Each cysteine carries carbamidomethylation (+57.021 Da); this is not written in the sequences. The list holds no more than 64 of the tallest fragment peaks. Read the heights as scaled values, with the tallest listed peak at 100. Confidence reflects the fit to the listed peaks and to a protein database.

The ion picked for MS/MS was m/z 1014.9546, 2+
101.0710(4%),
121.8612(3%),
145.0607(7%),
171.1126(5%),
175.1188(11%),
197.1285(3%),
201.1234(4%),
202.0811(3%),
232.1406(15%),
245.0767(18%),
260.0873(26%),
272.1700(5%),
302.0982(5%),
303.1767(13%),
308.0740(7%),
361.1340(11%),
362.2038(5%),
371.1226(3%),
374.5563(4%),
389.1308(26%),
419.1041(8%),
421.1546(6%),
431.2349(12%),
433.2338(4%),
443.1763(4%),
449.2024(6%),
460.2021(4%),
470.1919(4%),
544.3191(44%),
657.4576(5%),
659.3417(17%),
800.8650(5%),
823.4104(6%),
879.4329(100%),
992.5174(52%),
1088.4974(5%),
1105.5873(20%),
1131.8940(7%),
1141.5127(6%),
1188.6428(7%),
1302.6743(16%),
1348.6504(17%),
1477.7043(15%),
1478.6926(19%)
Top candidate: SGDEVECM[Oxidation]ILGYDIQAGR
Certainty: confident
Molecular formula: C83H133N23O32S2
Error: +0.9 ppm
Share of listed intensity explained: 77%
Bond coverage: 12 of 17
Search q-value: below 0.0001
Protein match: Cytidylate kinase (rpsA, A0A0B7GP67)
Ions assigned: y8 (879.4329); y9 (992.5174); y5 (544.3191); b3 (260.0873); b4 (389.1308); y10 (1105.5873); int DE (245.0767); y6 (659.3417); y13-64 (1477.7043); y2 (232.1406); y3 (303.1767); y4 (431.2349); y1 (175.1188); a4 (361.1340); int CM[Oxidation] (308.0740); y11-64 (1188.6428); b2 (145.0607); int LGYD (449.2024); int CM[Oxidation]I (421.1546); int LG (171.1126); int GDE (302.0982); imm. Q (101.0710); b5-18 (470.1919); b4-18 (371.1226)

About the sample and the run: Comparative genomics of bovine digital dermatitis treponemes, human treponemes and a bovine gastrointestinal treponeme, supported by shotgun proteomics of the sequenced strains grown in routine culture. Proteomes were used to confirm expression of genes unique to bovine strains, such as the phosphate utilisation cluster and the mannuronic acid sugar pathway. Recorded for this sample: material: cell pellet. Proteolytic enzyme: trypsin. Acquisition instrument: Q Exactive.